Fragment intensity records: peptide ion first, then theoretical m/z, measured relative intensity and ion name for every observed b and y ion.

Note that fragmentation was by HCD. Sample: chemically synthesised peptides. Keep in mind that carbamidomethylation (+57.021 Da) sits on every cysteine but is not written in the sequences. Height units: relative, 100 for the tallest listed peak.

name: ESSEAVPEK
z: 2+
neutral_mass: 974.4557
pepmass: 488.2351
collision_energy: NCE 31
moz: [147.113, 217.082, 276.155, 304.114, 336.682, 373.208, 380.198, 423.714, 433.157, 472.277, 504.194, 543.314, 603.262, 672.356, 759.388, 846.420]
y: [9, 13, 5, 1, 1, 100, 1, 1, 1, 14, 1, 20, 1, 6, 9, 2]
ion: ["y1", "b2", "y2", "b3", "y6 2+", "y3", "y7 2+", "y8 2+", "b4", "y4", "b5", "y5", "b6", "y6", "y7", "y8"]

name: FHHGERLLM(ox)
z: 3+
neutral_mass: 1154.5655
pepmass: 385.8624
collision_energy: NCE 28
moz: [166.053, 211.600, 240.111, 279.137, 285.135, 304.632, 382.683, 422.194, 436.226, 439.225, 495.767, 504.756, 548.323, 677.365, 734.387, 871.445, 877.443]
y: [49, 8, 4, 3, 100, 3, 52, 6, 26, 40, 26, 23, 5, 4, 20, 6, 4]
ion: ["y1", "b3 2+", "b4 2+", "y2", "b2", "b5 2+", "b6 2+", "b3", "y7 2+", "b7 2+", "b8 2+", "y8 2+", "y4", "y5", "y6", "y7", "b7"]

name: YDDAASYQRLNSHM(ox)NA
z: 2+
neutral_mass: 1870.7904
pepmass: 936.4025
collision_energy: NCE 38
moz: [279.098, 351.133, 394.124, 465.162, 488.192, 536.199, 623.231, 761.339, 1070.454, 1086.511, 1183.538, 1249.574, 1297.581, 1336.606, 1384.613, 1521.672]
y: [43, 17, 100, 25, 10, 5, 5, 6, 14, 5, 10, 6, 21, 6, 18, 4]
ion: ["b2", "y3", "b3", "b4", "y4", "b5", "b6", "b13 2+", "b9", "y9", "b10", "y10", "b11", "y11", "b12", "b13"]

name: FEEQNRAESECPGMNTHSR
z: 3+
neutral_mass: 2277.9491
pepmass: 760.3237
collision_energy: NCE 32
moz: [277.118, 399.210, 450.211, 530.227, 610.763, 614.300, 802.362, 804.363, 873.376, 899.415, 1001.926, 1004.443, 1059.446, 1066.448, 1220.518, 1380.548]
y: [24, 12, 50, 11, 8, 19, 27, 9, 18, 100, 23, 16, 9, 12, 25, 9]
ion: ["b2", "y3", "y8 2+", "y9 2+", "b10 2+", "y5", "y7", "b6", "y15 2+", "y8", "y17 2+", "b8", "y9", "y18 2+", "b10", "b11"]

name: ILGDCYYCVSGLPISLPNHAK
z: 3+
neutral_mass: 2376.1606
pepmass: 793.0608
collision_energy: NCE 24
moz: [147.113, 218.150, 227.175, 284.197, 355.209, 383.714, 399.224, 469.252, 488.782, 545.324, 559.254, 566.305, 573.835, 617.351, 666.885, 679.389, 722.318, 746.901, 766.421, 828.432, 879.505, 885.381, 909.964, 976.557, 989.979, 1045.412, 1047.493, 1076.004, 1089.641, 1132.546, 1144.480, 1146.663, 1231.512, 1233.695, 1288.534, 1332.763, 1401.618, 1492.794]
y: [6, 2, 22, 3, 1, 2, 3, 1, 99, 4, 2, 30, 2, 3, 1, 8, 4, 4, 33, 5, 8, 6, 4, 100, 6, 7, 3, 47, 1, 7, 5, 4, 2, 6, 21, 1, 11, 1]
ion: ["y1", "y2", "b2", "b3", "y3", "y7 2+", "b4", "y4", "y9 2+", "y10 2+", "b5", "y5", "y11 2+", "y12 2+", "y13 2+", "y6", "b6", "y14 2+", "y7", "y15 2+", "y8", "b7", "y16 2+", "y9", "y17 2+", "b8", "y18 2+", "y19 2+", "y10", "y20 2+", "b9", "y11", "b10", "y12", "b11", "y13", "b12", "y14"]

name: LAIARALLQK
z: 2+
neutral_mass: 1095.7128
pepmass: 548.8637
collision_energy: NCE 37
moz: [147.113, 185.128, 263.179, 275.171, 298.213, 298.698, 355.240, 369.250, 388.255, 400.261, 411.782, 456.803, 475.811, 492.322, 501.340, 525.351, 572.377, 596.388, 709.472, 728.478, 799.515, 822.556, 912.599, 950.615, 983.636]
y: [57, 53, 1, 18, 10, 5, 6, 3, 12, 2, 1, 18, 1, 23, 3, 26, 4, 29, 80, 8, 34, 100, 40, 41, 27]
ion: ["y1", "b2", "b5 2+", "y2", "b3", "b6 2+", "b7 2+", "b4", "y3", "y7 2+", "b8 2+", "y8 2+", "b9 2+", "y9 2+", "y4", "b5", "y5", "b6", "b7", "y6", "y7", "b8", "y8", "b9", "y9"]

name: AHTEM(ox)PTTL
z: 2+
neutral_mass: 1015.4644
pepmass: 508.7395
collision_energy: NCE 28
moz: [132.102, 209.103, 233.150, 293.618, 310.151, 334.197, 342.145, 392.668, 431.250, 439.194, 443.192, 473.221, 578.285, 586.229, 683.282, 784.329, 885.377]
y: [30, 45, 78, 9, 9, 2, 1, 32, 24, 14, 7, 3, 2, 100, 3, 30, 17]
ion: ["y1", "b2", "y2", "b5 2+", "b3", "y3", "b6 2+", "b7 2+", "y4", "b4", "b8 2+", "y8 2+", "y5", "b5", "b6", "b7", "b8"]